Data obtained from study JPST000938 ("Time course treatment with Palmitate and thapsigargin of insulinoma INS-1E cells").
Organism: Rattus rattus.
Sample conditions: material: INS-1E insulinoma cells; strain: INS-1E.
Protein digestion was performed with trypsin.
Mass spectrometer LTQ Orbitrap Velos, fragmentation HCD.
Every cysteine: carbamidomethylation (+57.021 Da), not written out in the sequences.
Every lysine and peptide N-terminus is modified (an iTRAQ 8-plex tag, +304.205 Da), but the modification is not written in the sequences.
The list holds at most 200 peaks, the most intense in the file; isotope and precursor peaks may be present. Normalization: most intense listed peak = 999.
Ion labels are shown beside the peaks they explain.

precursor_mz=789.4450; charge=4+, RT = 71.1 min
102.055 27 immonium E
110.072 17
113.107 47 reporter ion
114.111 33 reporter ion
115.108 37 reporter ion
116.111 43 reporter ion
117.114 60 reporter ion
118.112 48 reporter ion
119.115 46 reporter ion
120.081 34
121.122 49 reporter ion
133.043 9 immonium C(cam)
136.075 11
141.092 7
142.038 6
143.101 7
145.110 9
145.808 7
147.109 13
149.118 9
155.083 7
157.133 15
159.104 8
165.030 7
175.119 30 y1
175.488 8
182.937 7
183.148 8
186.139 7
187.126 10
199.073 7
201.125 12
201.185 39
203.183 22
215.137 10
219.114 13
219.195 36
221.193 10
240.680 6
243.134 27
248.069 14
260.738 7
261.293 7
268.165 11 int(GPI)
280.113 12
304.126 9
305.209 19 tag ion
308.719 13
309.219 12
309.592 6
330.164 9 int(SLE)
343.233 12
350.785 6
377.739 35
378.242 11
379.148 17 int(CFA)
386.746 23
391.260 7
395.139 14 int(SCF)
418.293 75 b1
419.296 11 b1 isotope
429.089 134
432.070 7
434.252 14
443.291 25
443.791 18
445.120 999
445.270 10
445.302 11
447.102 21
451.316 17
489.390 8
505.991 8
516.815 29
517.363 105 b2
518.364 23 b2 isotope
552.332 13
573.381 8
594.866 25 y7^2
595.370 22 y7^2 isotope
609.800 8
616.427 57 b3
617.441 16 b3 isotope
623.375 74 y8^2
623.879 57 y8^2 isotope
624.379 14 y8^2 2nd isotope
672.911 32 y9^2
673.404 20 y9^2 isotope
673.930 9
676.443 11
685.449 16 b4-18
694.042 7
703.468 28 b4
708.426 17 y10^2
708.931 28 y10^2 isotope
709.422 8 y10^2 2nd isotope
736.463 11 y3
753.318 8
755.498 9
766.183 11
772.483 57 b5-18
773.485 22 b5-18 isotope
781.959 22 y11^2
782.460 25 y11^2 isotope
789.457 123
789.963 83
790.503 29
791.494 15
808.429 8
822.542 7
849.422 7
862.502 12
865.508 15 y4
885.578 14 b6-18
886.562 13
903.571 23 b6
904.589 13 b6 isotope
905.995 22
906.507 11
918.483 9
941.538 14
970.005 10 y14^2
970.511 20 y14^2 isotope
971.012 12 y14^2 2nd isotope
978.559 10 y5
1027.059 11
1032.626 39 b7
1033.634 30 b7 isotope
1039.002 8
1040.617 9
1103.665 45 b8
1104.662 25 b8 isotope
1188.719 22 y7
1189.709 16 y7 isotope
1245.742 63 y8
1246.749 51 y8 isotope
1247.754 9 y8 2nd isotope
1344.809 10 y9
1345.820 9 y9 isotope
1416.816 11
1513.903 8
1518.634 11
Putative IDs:
- LVVSSLEALESCFAVGPIIEKER, probability 99%
PTMs: only the fixed ones | Formula: C127[13C]14H236N34[15N]2O42S | Calculated monoisotopic mass: 3153.7569 Da | Share of listed intensity explained: 42% | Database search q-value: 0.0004 | Stretches of unproven order: S5-L6, E10-C12, P17-I18, K21-E22